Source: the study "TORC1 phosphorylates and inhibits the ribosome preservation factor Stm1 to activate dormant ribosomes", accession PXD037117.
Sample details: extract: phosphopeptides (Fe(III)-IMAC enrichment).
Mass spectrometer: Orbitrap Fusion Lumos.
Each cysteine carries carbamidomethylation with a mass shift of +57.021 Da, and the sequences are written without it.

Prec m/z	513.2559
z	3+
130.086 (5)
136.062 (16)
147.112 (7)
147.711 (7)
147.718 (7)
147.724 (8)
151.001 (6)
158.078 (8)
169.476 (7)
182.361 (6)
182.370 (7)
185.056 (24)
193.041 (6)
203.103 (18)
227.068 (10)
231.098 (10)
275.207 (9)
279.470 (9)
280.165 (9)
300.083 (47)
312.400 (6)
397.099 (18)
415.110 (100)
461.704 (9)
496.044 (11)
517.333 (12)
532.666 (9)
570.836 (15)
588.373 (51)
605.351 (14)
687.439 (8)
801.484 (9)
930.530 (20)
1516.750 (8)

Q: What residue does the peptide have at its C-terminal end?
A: K (lysine).

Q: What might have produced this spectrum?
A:
1. TES[Phospho]PLENVAELKK (confidence 99%)

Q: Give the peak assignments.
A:
130.086 → y1-NH3
147.112 → y1
203.103 → a2
231.098 → b2
275.207 → y2
517.333 → y4
570.836 → y10^2
588.373 → y5
605.351 → y11-H3PO4^2
687.439 → y6
801.484 → y7
930.530 → y8

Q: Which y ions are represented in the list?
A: y1, y2, y4, y5, y6, y7, y8 and y10.

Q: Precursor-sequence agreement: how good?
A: Calculation gives m/z 513.2552, hence an error of +1.4 ppm.

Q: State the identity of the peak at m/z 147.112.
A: At m/z 147.112 the ion is y1, which denotes the last residue (K), charge 1+.

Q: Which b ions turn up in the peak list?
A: b2.